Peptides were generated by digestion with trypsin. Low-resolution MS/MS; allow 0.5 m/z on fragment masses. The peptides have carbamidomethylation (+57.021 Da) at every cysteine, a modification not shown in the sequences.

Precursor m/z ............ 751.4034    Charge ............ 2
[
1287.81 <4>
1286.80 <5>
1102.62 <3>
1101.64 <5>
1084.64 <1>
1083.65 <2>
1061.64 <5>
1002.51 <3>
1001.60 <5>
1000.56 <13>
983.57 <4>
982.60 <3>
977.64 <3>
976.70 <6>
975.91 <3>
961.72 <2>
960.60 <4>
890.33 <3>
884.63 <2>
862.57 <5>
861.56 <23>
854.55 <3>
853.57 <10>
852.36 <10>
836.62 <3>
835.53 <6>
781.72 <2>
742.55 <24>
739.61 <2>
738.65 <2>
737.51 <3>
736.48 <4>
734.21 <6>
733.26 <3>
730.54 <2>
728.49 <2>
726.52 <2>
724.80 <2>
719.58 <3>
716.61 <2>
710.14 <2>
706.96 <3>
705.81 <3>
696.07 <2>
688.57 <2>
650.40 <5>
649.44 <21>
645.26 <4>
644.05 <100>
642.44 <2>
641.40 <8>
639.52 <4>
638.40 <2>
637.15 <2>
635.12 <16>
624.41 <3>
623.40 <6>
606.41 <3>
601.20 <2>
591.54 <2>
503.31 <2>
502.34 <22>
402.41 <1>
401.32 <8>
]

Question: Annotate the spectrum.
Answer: {"401.32": "y3", "502.34": "y4", "649.44": "y5", "861.56": "y7", "960.60": "y8", "1061.64": "y9", "1286.80": "y11", "644.05": "y11++", "641.40": "b6", "853.57": "b8", "1000.56": "b9", "1101.64": "b10", "635.12": "y11-H2O++", "623.40": "b6-H2O", "736.48": "b7-H2O", "835.53": "b8-H2O", "982.60": "b9-H2O", "983.57": "b9-NH3", "1083.65": "b10-H2O", "726.52": "a7", "742.55": "p-H2O++", "402.41": "y3 M+1", "503.31": "y4 M+1", "642.44": "b6 M+1", "650.40": "y5 M+1", "854.55": "b8 M+1", "862.57": "y7 M+1", "961.72": "y8 M+1", "1001.60": "b9 M+1", "1102.62": "b10 M+1", "1287.81": "y11 M+1"}

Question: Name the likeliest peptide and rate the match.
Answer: TNPQTVLVFTPER (very strong, 99%)

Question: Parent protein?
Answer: Protein disulfide-isomerase (CGI_10019057, K1QCC9), residues 328 to 340; the same sequence is also encoded elsewhere (other genes: 5).